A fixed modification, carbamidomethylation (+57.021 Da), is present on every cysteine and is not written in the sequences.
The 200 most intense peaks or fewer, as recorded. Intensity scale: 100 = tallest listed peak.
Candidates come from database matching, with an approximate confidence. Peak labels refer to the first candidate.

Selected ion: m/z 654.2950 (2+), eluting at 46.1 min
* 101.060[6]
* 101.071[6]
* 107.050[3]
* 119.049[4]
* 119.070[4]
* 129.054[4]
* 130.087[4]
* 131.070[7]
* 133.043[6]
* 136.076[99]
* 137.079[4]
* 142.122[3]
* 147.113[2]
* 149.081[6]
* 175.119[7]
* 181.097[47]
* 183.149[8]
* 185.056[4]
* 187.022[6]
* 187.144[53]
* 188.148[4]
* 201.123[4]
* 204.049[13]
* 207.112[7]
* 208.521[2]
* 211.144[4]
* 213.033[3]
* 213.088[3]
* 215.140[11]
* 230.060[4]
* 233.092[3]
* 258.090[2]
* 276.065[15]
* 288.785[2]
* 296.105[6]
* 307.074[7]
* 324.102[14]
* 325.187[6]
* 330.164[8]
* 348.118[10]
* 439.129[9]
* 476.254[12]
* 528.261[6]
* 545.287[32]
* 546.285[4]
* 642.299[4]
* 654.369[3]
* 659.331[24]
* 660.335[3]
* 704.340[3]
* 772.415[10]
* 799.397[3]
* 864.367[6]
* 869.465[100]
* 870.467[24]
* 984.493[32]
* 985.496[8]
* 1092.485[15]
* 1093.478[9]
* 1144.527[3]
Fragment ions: 175.119 [y1], 545.287 [y4], 659.331 [y5], 772.415 [y6], 869.465 [y7], 984.493 [y8], 1144.527 [y9], 324.102 [b2], 439.129 [b3], 528.261 [y4-NH3], 642.299 [y5-NH3], 296.105 [a2], 183.149 [int(PI-CO)], 211.144 [int(PI)], 213.088 [int(DP)], 258.090 [int(PC)], 276.065 [int(CD)], 325.187 [int(PIN)], 133.043 [immonium C(cam)], 136.076 [immonium Y], 137.079 [immonium Y isotope], 546.285 [y4 isotope], 660.335 [y5 isotope], 870.467 [y7 isotope], 985.496 [y8 isotope]
Best hit: YCDPINPCLR 99%
Calculated mass: 1306.5798 Da
Share of listed intensity explained: 60%
Protein match: Stabilin-2 (STAB2, Q8WWQ8)

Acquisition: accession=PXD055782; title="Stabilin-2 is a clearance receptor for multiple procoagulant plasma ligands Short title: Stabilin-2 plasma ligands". The sample under study is from Homo sapiens. Recorded for this sample: material: cultured cells incubated with human plasma; treatment: human plasma and biotin (TurboID proximity labeling); extract: streptavidin pull-down of biotinylated proteins. The sample was digested using trypsin. Fragmentation by HCD; spectra measured on Q Exactive.